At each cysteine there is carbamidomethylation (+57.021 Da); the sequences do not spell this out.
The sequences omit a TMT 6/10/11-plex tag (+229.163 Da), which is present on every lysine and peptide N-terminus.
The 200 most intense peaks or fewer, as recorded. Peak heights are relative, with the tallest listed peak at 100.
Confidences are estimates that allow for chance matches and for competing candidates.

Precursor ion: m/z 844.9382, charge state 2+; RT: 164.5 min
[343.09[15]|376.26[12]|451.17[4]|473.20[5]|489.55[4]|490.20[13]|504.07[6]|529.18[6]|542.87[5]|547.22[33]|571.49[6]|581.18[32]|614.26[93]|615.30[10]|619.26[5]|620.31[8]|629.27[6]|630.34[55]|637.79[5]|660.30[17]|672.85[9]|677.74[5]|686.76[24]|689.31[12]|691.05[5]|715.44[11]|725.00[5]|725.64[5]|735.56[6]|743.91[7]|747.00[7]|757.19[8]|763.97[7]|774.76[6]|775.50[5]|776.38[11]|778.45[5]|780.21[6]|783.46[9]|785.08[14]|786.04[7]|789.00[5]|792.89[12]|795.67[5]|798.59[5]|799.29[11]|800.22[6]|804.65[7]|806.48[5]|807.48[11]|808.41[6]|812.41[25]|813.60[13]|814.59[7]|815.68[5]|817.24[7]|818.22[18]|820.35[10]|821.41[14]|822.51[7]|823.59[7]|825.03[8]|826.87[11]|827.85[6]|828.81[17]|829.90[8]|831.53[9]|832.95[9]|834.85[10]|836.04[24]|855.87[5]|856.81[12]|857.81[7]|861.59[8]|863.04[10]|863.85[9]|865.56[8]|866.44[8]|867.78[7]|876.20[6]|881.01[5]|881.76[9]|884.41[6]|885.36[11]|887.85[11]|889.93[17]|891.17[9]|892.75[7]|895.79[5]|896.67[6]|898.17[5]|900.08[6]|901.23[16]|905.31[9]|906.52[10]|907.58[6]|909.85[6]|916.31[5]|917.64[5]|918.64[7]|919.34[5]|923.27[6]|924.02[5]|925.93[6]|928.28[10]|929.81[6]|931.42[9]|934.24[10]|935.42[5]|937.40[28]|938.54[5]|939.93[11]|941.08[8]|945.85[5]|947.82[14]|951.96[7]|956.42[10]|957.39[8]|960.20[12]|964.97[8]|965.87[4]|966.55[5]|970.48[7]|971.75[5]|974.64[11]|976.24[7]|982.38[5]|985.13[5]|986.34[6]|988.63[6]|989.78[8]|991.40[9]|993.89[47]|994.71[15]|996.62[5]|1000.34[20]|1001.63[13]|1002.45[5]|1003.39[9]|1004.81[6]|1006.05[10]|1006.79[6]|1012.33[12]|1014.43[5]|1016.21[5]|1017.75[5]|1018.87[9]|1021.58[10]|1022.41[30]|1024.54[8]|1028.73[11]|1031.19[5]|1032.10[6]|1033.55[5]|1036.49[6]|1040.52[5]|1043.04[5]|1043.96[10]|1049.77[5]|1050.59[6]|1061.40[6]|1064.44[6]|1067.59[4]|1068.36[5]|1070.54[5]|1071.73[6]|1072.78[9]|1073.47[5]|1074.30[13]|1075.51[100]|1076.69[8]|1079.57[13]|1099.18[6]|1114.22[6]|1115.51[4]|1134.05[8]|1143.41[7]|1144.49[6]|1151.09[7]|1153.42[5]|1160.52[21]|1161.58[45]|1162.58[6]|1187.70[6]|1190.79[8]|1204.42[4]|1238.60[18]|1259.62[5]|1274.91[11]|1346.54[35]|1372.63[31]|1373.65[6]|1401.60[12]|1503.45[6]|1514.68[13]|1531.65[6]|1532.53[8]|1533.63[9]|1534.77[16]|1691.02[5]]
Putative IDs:
* LWCSLADYYIR (very high, 99%)
Chemical formula: C76[13C]4H118N17[15N]O20S
Precursor error: +1.4 ppm
Share of listed intensity explained: 21%
Protein's organism: Homo sapiens
Neutral mass: 1687.862 Da
Order taken from the database: L5-D7
Peak identities: 451.17 is y3, 614.26 is y4, 1000.34 is y8, 1160.52 is y9, 581.18 is y9^2+, 1346.54 is y10, 343.09 is b1, 689.31 is b3, 776.38 is b4, 1075.51 is b7, 1238.60 is b8, 1401.60 is b9, 1514.68 is b10, 836.04 is parent-H2O^2+, 615.30 is y4 M+1, 1076.69 is b7 M+1

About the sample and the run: The sample is from Homo sapiens. The proteins were cleaved with trypsin. The mass spectrometer used was Orbitrap Fusion, with CID as the fragmentation method. Fragments were measured at unit resolution, so match them within 0.5 m/z.